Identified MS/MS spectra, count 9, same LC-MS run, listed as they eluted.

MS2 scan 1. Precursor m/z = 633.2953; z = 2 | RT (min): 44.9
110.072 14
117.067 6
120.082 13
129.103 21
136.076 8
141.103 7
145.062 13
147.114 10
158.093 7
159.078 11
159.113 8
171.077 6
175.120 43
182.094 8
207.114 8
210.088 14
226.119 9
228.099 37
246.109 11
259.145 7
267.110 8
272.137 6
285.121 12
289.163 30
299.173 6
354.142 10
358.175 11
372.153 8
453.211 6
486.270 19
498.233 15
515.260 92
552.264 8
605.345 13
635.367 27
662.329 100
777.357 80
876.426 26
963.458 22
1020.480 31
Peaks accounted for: 662.329 y5 | 515.260 y4 | 777.357 y6 | 175.120 y1 | 228.099 b3-H2O | 1020.480 y9 | 289.163 y2 | 876.426 y7 | 963.458 y8 | 498.233 y4-NH3 | 120.082 immonium F | 145.062 b2 | 285.121 b4-H2O | 159.078 internal TG | 246.109 b3 | 372.153 b5-H2O | 552.264 y10-H2O²⁺ | 158.093 y1-NH3 | 117.067 a2 | 272.137 y2-NH3
Peptide matches:
1) GSTGSVDFPENR	99%

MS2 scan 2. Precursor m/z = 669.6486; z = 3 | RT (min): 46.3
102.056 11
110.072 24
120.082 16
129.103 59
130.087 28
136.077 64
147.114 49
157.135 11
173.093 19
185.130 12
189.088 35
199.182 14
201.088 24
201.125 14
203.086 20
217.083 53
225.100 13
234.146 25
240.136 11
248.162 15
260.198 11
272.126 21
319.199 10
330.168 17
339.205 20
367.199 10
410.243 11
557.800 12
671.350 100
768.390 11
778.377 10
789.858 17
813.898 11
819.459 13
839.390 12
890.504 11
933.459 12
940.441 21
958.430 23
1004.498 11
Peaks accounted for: 129.103 y1-H2O | 217.083 b2 | 147.114 y1 | 189.088 a2 | 130.087 y1-NH3 | 958.430 y8 | 789.858 y14²⁺ | 330.168 b3 | 120.082 immonium F | 839.390 y15²⁺ | 102.056 immonium E
Peptide matches:
1) SEIVGAC[Carbamidomethyl]GFKPNDQNNEK	90%

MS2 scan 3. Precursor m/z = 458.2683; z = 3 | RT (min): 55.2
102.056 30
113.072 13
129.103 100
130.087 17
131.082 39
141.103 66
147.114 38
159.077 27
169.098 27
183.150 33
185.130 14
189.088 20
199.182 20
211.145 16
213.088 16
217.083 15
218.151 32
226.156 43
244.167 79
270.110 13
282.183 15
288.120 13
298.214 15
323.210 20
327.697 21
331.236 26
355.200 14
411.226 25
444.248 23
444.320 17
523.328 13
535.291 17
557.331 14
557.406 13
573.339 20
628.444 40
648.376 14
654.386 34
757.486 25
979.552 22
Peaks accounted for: 129.103 y1-H2O | 244.167 y2 | 141.103 a2 | 226.156 y2-H2O | 147.114 y1 | 654.386 y6 | 102.056 immonium E | 169.098 b2 | 411.226 internal PIAE | 444.248 y4 | 979.552 y9 | 327.697 y6²⁺ | 323.210 internal PPK | 130.087 y1-NH3 | 535.291 internal PPKPD | 282.183 internal PIA | 557.331 y5 | 648.376 internal PPKPDI | 355.200 y3-H2O
Peptide matches:
1) APPKPDIPIAEPK	99%

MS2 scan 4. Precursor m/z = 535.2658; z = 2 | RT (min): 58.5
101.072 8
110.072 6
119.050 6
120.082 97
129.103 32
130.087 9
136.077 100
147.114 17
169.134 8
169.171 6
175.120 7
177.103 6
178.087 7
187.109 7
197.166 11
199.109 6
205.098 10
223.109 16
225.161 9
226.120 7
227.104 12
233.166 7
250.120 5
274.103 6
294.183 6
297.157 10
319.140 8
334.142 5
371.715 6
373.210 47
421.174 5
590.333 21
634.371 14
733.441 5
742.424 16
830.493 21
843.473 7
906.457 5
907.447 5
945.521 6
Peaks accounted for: 136.077 immonium Y | 120.082 immonium F | 373.210 y3 | 129.103 y1-H2O | 147.114 y1 | 223.109 a2 | 227.104 internal PE | 130.087 y1-NH3 | 199.109 internal PE-CO | 274.103 internal SDA | 421.174 internal SDAF | 334.142 internal DAF | 906.457 y8
Peptide matches:
1) YSDAFIPEK	90%

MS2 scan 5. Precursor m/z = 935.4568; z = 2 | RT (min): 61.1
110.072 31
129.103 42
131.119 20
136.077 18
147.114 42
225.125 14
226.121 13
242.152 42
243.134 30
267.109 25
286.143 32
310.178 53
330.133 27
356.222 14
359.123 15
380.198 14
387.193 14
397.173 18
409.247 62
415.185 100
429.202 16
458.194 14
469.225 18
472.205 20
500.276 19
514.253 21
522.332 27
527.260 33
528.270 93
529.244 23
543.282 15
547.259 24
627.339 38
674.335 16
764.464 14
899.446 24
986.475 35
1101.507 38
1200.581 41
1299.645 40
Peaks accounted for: 242.152 b2 | 129.103 y1-H2O | 147.114 y1 | 1200.581 y10 | 1299.645 y11 | 1101.507 y9 | 986.475 y8 | 527.260 y4 | 110.072 immonium H | 330.133 internal DDV | 899.446 y7 | 472.205 b4 | 674.335 y5 | 429.202 internal DDVV | 359.123 internal QDD | 458.194 internal QDDV | 225.125 b2-NH3
Peptide matches:
1) LQDDVVVDSPQFHQDK	99%

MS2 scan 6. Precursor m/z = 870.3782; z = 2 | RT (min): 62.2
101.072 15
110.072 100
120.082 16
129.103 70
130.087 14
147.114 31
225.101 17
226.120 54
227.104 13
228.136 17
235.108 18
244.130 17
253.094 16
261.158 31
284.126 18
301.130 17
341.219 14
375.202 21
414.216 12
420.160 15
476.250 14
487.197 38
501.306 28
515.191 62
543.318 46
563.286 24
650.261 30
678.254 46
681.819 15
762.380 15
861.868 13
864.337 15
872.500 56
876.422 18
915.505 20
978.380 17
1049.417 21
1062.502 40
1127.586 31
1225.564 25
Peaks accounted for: 110.072 immonium H | 129.103 y1-H2O | 515.191 b4 | 678.254 b5 | 1062.502 y9 | 487.197 a4 | 261.158 y2 | 147.114 y1 | 650.261 a5 | 1225.564 y10 | 563.286 y5 | 1049.417 b8 | 375.202 y3 | 876.422 y8 | 235.108 a2 | 978.380 b7 | 301.130 internal HY | 244.130 y2-NH3 | 225.101 internal DH-CO | 253.094 internal DH | 120.082 immonium F | 864.337 b6 | 762.380 y7 | 681.819 y11²⁺ | 101.072 immonium Q | 476.250 y4 | 130.087 y1-NH3 | 861.868 p-NH3²⁺
Peptide matches:
1) DFDHYWNAQSTNNK	99%

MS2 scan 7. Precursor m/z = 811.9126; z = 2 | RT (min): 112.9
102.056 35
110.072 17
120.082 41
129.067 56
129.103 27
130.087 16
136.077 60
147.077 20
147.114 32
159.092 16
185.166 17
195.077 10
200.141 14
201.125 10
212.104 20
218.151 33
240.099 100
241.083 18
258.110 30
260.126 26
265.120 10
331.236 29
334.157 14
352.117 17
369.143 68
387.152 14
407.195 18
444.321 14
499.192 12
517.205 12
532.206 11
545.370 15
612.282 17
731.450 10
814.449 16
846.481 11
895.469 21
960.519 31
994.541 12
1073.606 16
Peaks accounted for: 240.099 b2-H2O | 369.143 b3-H2O | 136.077 immonium Y | 102.056 a1 | 218.151 y2 | 147.114 y1 | 960.519 y8 | 258.110 b2 | 331.236 y3 | 129.103 y1-H2O | 241.083 b2-NH3 | 1073.606 y9 | 130.087 y1-NH3 | 159.092 immonium W | 545.370 y5 | 387.152 b3 | 444.321 y4 | 200.141 y2-H2O | 517.205 internal NDWT | 532.206 b4-H2O | 846.481 y7 | 201.125 y2-NH3 | 731.450 y6
Peptide matches:
1) EQEYINDWTIIAK	99%

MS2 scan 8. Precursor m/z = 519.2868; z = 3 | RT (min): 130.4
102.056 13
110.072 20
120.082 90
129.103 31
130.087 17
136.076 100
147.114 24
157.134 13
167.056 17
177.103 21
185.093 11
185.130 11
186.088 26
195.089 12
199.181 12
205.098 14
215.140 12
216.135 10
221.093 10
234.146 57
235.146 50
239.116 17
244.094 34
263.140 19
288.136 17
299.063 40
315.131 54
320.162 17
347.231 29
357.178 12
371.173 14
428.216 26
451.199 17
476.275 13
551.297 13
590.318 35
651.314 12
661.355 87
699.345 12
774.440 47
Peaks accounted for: 136.076 immonium Y | 120.082 immonium F | 661.355 y6 | 234.146 y2 | 315.131 internal ANE | 235.146 a2 | 774.440 y7 | 590.318 y5 | 244.094 internal NE | 129.103 y1-H2O | 347.231 y3 | 186.088 internal AN | 428.216 internal LANE | 147.114 y1 | 177.103 internal GF-CO | 263.140 b2 | 130.087 y1-NH3 | 320.162 b3 | 205.098 internal GF | 102.056 immonium E | 157.134 internal LA-CO | 476.275 y4 | 215.140 internal TL | 651.314 b6-H2O | 357.178 internal NEI | 185.130 internal LA | 216.135 y2-H2O | 221.093 internal YG
Peptide matches:
1) VYGFTTLLANEISK	99%

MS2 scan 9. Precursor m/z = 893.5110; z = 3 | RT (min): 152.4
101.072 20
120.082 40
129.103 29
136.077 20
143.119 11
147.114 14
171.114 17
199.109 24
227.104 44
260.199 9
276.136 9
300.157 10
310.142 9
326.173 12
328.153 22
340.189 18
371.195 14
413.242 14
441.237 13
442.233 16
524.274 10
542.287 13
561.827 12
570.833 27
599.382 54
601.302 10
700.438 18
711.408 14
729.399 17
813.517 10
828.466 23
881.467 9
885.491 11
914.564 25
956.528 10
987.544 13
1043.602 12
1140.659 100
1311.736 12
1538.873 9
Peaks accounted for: 1140.659 y10 | 599.382 y5 | 227.104 internal PE | 120.082 immonium F | 129.103 y1-H2O | 570.833 y10²⁺ | 914.564 y8 | 199.109 internal TP | 328.153 internal PET | 101.072 immonium Q | 340.189 internal PEI | 171.114 b2 | 413.242 b4 | 371.195 internal GIEA | 711.408 b8 | 147.114 y1 | 542.287 internal PETLT | 441.237 internal PETL | 1043.602 y9 | 1311.736 b13 | 326.173 internal PDL | 561.827 y10-H2O²⁺ | 143.119 a2 | 300.157 internal GIE | 813.517 y7 | 601.302 internal PDLFQ | 1538.873 b15 | 310.142 internal PET-H2O | 276.136 internal FQ | 260.199 y2
Peptide matches:
1) IGIEAAGVKPDLFQVPETLTPEILK	90%

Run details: The sample was sourced from Candida albicans. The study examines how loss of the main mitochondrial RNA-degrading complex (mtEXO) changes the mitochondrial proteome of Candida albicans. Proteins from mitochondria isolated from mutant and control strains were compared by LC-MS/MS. Proteolysis: trypsin. MS2 spectra: HCD, acquired on LTQ Orbitrap Elite.